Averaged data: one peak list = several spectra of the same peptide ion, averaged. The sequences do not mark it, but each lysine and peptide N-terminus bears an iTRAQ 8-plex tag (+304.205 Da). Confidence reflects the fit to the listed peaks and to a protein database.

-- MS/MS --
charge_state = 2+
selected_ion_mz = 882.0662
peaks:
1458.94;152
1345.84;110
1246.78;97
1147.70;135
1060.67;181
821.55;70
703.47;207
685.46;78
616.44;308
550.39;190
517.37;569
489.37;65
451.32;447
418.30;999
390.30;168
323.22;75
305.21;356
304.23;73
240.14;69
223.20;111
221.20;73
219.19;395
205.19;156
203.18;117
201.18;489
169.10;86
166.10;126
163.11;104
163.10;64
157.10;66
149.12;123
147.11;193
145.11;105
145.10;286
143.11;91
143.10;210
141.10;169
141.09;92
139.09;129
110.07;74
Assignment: IVVSPAAGTIVK - 99%
Modifications: only the fixed ones
Calculated mass: 1762.1178 Da
Share of listed intensity explained: 57%
Residues the ladder does not order: P5-A7, G8-I10
Marked peaks:
451.32 → y1
550.39 → y2
821.55 → y5
1060.67 → y8
1147.70 → y9
1246.78 → y10
1345.84 → y11
418.30 → b1
517.37 → b2
616.44 → b3
703.47 → b4
685.46 → b4-H2O
390.30 → a1
489.37 → a2
141.10 → int PA-CO
169.10 → int PA
240.14 → int PAA
305.21 → tag ion

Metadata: Species: Escherichia coli. Fragment ions were generated by HCD.